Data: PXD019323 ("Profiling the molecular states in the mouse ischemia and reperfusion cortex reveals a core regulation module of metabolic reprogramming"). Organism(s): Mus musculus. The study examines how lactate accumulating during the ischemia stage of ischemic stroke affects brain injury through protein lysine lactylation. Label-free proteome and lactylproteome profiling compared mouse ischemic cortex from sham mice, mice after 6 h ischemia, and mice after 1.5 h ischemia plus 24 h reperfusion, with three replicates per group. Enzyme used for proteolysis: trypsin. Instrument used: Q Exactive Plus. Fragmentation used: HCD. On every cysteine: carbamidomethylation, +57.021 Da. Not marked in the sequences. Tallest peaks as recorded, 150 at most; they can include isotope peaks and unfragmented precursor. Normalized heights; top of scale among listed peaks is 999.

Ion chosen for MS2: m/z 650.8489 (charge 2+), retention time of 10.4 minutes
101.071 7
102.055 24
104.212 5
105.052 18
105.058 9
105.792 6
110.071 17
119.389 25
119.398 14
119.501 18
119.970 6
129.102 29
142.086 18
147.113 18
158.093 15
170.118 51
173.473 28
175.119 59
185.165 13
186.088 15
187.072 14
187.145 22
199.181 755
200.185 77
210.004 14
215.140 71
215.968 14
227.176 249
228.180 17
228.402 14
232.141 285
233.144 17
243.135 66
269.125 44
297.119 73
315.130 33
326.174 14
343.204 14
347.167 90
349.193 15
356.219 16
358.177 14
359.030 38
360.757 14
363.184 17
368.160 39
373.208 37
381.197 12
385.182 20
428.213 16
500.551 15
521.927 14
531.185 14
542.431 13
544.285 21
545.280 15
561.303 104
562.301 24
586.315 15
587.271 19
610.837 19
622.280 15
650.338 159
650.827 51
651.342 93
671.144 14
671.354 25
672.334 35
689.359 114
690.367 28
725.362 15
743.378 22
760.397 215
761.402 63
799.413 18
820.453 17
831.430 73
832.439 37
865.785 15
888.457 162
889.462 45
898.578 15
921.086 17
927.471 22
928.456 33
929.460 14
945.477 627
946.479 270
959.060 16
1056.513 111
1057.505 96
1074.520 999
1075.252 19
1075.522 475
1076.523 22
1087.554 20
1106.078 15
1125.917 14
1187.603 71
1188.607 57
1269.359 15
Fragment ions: imm Q 101.071; imm E 102.055; y1-NH3 158.093; y1 175.119; int(GGA) 186.088; int(EG) 187.072; a2 199.181; a2 isotope 200.185; int(IE-CO) 215.140; b2 227.176; b2 isotope 228.180; y2 232.141; y2 isotope 233.144; int(IE) 243.135; int(EGGA) 315.130; y3 347.167; b3 356.219; y4 561.303; y4 isotope 562.301; y5-H2O 671.354; y5-NH3 672.334; y5 689.359; y5 isotope 690.367; y6 760.397; y6 isotope 761.402; y7 831.430; y7 isotope 832.439; y8 888.457; y8 isotope 889.462; y9-H2O 927.471; y9-NH3 928.456; y9-NH3 isotope 929.460; y9 945.477; y9 isotope 946.479; y10-H2O 1056.513; y10 1074.520; y10 isotope 1075.522; y10 2nd isotope 1076.523; y11 1187.603; y11 isotope 1188.607
Likeliest peptide: IIEGGAAQK(hib)DGR - probable
PTMs: hydroxyisobutyrylation on K9 | Theoretical neutral mass: 1299.6783 Da | Precursor mass error: +3.8 ppm | Bond coverage: 11 of 11 | Protein's organism: Mus musculus | Precursor neutral mass: 1299.683 Da